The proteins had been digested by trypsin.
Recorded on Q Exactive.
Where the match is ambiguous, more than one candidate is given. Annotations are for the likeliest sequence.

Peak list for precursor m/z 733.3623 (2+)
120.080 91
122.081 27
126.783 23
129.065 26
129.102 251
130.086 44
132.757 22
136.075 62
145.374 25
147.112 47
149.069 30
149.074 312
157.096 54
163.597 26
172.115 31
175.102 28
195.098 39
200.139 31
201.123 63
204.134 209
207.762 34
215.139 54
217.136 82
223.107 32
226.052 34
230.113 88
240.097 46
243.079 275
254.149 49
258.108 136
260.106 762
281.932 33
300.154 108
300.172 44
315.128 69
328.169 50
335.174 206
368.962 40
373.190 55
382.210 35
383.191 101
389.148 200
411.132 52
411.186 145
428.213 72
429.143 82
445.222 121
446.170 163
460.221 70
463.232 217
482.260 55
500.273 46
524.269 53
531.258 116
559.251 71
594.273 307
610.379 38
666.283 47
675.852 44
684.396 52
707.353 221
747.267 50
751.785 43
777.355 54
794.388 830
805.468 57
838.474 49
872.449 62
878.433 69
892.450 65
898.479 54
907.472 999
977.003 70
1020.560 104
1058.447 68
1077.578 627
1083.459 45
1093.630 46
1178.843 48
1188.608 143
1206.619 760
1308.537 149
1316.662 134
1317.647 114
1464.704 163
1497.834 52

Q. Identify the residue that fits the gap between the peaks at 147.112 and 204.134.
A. A difference of 57.022 is observed; it matches glycine (G), residue mass 57.021.

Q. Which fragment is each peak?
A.
y1-H2O	129.102
y1-NH3	130.086
y1	147.112
IS internal	201.123
y2	204.134
QE-CO internal	230.113
QE-H2O internal	240.097
b2-NH3	243.079
QE internal	258.108
b2	260.106
EGI internal	300.154
QEG internal	315.128
y3	335.174
LMQ internal	373.190
b3	389.148
QEGI internal	428.213
b4-NH3	429.143
y4-H2O	445.222
b4	446.170
SLMQ internal	460.221
y4	463.232
a5	531.258
b5	559.251
y5	594.273
y6	707.353
y7-NH3	777.355
y7	794.388
b8	872.449
y8	907.472
y9	1020.560
y10	1077.578
y11-H2O	1188.608
y11	1206.619
y12-H2O	1316.662
y12-NH3	1317.647

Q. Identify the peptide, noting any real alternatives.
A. MQEGIISLMQMGK
Est. probability: 0.99